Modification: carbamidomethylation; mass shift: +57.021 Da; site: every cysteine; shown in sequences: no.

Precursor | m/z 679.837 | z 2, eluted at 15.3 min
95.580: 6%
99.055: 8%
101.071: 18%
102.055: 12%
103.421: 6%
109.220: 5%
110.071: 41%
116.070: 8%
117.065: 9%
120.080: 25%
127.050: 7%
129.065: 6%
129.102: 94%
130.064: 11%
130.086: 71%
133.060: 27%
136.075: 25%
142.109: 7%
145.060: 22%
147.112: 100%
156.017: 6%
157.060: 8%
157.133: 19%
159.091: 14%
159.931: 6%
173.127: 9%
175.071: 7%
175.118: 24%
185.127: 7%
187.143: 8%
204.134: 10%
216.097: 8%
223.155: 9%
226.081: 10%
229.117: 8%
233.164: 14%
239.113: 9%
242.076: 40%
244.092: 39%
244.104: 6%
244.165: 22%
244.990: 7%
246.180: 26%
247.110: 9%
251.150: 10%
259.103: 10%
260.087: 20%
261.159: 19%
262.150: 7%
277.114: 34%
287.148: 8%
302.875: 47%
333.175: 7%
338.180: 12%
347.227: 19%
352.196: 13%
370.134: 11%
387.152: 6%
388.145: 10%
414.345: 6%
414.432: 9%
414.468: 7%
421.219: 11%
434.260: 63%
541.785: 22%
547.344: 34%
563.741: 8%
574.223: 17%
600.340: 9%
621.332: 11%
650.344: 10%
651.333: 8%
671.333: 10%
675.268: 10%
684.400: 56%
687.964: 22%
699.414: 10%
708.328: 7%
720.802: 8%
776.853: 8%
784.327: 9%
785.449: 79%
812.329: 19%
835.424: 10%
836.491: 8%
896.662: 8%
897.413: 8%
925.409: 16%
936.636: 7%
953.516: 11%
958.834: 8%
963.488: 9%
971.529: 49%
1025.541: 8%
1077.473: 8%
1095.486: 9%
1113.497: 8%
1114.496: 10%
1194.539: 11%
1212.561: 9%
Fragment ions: 147.11 -> y1, 246.18 -> y2, 347.23 -> y3, 434.26 -> y4, 547.34 -> y5, 684.40 -> y6, 785.45 -> y7, 971.53 -> y8, 145.06 -> b2, 260.09 -> b3, 388.15 -> b4, 574.22 -> b5, 675.27 -> b6, 812.33 -> b7, 925.41 -> b8, 1113.50 -> b10, 1212.56 -> b11, 129.10 -> y1-H2O, 130.09 -> y1-NH3, 953.52 -> y8-H2O, 541.79 -> y9-NH3²⁺, 127.05 -> b2-H2O, 242.08 -> b3-H2O, 370.13 -> b4-H2O, 1095.49 -> b10-H2O, 1194.54 -> b11-H2O, 117.07 -> a2, 897.41 -> a8, 216.10 -> internal DQ-CO, 223.16 -> internal HI-CO, 239.11 -> internal TH, 244.09 -> internal DQ, 251.15 -> internal HI, 338.18 -> internal HIS, 352.20 -> internal THI, 101.07 -> Imm-Q, 110.07 -> Imm-H, 159.09 -> Imm-W, 1114.50 -> b10 13C
Candidates, best first:
#1 GSDQWTHISTVK | 99%
Mods: none; Share of listed intensity explained: 60%; Backbone bonds with an ion: 10 of 11; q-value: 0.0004; Protein match: Titin (Ttn, A2ASS6); Protein positions: 22796-22807; Measured neutral mass: 1357.659 Da

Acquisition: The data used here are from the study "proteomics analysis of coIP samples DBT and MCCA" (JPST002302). The biological material was derived from Mus musculus. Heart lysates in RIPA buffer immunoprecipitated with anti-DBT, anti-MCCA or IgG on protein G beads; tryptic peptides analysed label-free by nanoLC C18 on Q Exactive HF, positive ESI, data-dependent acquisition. Sample details: treatment: anti-DBT antibody pull-down. The protein sample was treated with trypsin for digestion. Spectra were acquired by HCD fragmentation.